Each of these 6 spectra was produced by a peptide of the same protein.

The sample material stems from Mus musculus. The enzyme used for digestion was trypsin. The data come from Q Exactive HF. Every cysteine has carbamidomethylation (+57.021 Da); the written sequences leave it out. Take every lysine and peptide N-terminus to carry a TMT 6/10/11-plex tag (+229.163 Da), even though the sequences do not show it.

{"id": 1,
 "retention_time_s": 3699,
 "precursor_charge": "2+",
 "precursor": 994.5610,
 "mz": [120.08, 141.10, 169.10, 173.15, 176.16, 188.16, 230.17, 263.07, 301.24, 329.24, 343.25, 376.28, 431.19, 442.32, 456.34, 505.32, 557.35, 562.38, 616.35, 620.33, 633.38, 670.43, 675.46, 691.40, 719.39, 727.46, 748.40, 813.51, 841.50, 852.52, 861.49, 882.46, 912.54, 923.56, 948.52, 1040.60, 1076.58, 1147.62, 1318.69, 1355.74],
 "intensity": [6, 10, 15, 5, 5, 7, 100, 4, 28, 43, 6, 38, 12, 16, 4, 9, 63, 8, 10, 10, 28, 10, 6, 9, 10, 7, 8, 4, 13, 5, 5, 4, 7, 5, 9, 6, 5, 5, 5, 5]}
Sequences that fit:
#1 VIDLGNAQSLDQEK | 99%
What each peak is: 230.17 whole tag | 301.24 a1 | 329.24 b1 | 376.28 y1 | 442.32 b2 | 505.32 y2 | 557.35 b3 | 616.35 y3-NH3 | 633.38 y3 | 670.43 b4 | 727.46 b5 | 748.40 y4 | 813.51 a6 | 841.50 b6 | 861.49 y5 | 912.54 b7 | 948.52 y6 | 1040.60 b8 | 1076.58 y7 | 1147.62 y8 | 1318.69 y10 | 1355.74 b11

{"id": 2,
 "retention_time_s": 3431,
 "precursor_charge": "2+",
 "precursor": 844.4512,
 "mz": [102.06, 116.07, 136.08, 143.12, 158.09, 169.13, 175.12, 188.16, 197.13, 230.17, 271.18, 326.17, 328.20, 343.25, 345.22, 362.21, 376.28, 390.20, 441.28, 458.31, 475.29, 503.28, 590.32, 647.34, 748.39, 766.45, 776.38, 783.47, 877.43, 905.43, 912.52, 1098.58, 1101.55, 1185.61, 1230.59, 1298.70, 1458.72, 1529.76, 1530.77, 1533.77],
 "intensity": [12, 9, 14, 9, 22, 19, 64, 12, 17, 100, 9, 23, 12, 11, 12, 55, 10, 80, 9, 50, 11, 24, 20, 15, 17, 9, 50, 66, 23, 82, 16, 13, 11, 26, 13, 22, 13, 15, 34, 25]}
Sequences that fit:
#1 CLSGEEPVELGLR | 99%
What each peak is: 102.06 immonium E | 158.09 y1-NH3 | 169.13 int(PV-CO) | 175.12 y1 | 197.13 int(PV) | 230.17 whole tag | 271.18 y2-NH3 | 326.17 int(EPV) | 328.20 y3-NH3 | 345.22 y3 | 362.21 a1 | 390.20 b1 | 441.28 y4-NH3 | 458.31 y4 | 475.29 a2 | 503.28 b2 | 590.32 b3 | 647.34 b4 | 748.39 a5 | 766.45 y7-NH3 | 776.38 b5 | 783.47 y7 | 877.43 a6 | 905.43 b6 | 912.52 y8 | 1098.58 y10 | 1101.55 b8 | 1185.61 y11 | 1230.59 b9 | 1298.70 y12

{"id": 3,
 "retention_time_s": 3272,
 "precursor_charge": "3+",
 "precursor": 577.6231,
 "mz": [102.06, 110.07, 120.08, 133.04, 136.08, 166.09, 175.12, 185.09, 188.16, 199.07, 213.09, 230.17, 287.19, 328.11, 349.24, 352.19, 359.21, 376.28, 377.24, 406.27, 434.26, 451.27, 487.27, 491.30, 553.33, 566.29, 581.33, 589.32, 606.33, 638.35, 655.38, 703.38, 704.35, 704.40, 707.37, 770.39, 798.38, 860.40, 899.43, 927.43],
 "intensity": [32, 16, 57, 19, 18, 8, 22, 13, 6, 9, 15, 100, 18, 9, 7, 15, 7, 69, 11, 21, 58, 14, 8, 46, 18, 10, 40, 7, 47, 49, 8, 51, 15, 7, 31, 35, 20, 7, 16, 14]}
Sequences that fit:
#1 GFFGCETPDDK | 99%
What each peak is: 102.06 immonium E | 120.08 immonium F | 133.04 immonium C(cam) | 185.09 int(PD-CO) | 213.09 int(PD) | 230.17 whole tag | 287.19 b1 | 328.11 int(PDD) | 352.19 y4²⁺ | 376.28 y1 | 406.27 a2 | 434.26 b2 | 491.30 y2 | 553.33 a3 | 581.33 b3 | 606.33 y3 | 638.35 b4 | 703.38 y4 | 770.39 a5 | 798.38 b5 | 899.43 a6 | 927.43 b6
Probable co-eluting peptide: FPDDLYR [z=2] - 175.12 y1 | 451.27 y3 | 566.29 y4 | 589.32 b3 | 704.35 b4

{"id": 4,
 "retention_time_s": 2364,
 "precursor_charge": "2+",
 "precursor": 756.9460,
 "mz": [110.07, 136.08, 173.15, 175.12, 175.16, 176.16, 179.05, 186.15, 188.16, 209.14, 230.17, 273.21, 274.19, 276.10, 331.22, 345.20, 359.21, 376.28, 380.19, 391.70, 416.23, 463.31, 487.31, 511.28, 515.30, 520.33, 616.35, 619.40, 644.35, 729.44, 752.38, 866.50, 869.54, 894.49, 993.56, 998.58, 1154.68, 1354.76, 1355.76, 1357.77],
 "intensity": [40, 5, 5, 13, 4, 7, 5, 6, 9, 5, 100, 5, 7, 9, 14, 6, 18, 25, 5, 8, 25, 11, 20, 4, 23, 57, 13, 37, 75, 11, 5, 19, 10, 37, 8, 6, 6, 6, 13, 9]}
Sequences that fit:
#1 EGVELHVGSK | 99%
What each peak is: 110.07 immonium H | 230.17 whole tag | 331.22 a1 | 359.21 b1 | 376.28 y1 | 380.19 int(ELH) | 416.23 b2 | 463.31 y2 | 487.31 a3 | 515.30 b3 | 520.33 y3 | 616.35 a4 | 619.40 y4 | 644.35 b4 | 866.50 a6 | 869.54 y6 | 894.49 b6 | 993.56 b7 | 998.58 y7 | 1154.68 y9

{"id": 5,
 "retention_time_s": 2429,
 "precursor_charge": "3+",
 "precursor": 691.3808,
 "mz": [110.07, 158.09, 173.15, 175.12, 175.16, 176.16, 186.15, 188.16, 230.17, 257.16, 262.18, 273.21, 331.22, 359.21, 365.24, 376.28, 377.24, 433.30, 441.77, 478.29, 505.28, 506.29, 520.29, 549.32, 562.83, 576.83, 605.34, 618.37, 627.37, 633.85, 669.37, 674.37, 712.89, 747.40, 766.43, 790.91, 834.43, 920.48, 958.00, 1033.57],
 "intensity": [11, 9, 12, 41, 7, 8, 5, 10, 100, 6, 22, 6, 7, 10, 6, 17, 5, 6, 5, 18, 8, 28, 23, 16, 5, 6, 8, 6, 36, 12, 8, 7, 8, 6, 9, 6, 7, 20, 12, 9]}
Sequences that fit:
#1 YKCEIGGASSSSIVR | 99%
What each peak is: 158.09 y1-NH3 | 175.12 y1 | 230.17 whole tag | 257.16 y2-NH3 | 365.24 a1 | 520.29 b4²⁺ | 576.83 b5²⁺ | 605.34 b6²⁺ | 633.85 b7²⁺ | 669.37 b8²⁺ | 712.89 b9²⁺ | 747.40 b10-H2O²⁺ | 790.91 b11-H2O²⁺ | 834.43 b12-H2O²⁺ | 920.48 y10 | 1033.57 y11

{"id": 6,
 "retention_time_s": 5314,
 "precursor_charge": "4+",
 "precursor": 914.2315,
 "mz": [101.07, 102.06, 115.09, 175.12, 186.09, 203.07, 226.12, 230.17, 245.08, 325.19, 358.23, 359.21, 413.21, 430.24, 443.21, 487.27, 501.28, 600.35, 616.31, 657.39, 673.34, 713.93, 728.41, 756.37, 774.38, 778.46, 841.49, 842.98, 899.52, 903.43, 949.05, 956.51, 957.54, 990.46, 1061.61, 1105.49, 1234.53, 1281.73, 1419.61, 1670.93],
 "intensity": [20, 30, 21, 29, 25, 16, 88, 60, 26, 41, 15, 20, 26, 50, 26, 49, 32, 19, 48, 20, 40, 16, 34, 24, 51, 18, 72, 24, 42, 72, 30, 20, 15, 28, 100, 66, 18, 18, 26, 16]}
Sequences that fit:
#1 EQEGTESDEGQLPQVLEELKDLQVAPGTR | 99%
What each peak is: 101.07 immonium Q | 102.06 immonium E | 175.12 y1 | 186.09 int(GQ) | 203.07 int(SD) | 226.12 int(PQ) | 230.17 whole tag | 245.08 int(DE) | 325.19 int(PQV) | 359.21 b1 | 413.21 y4-NH3 | 430.24 y4 | 487.27 b2 | 501.28 y5 | 600.35 y6 | 616.31 b3 | 657.39 y10²⁺ | 673.34 b4 | 713.93 y11²⁺ | 728.41 y7 | 756.37 b5-H2O | 774.38 b5 | 778.46 y12²⁺ | 841.49 y8 | 842.98 y13²⁺ | 899.52 y14²⁺ | 903.43 b6 | 949.05 y15²⁺ | 956.51 y9 | 990.46 b7 | 1061.61 y17²⁺ | 1105.49 b8 | 1234.53 b9 | 1419.61 b11

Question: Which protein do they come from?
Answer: Obscurin (Obscn, A2AAJ9).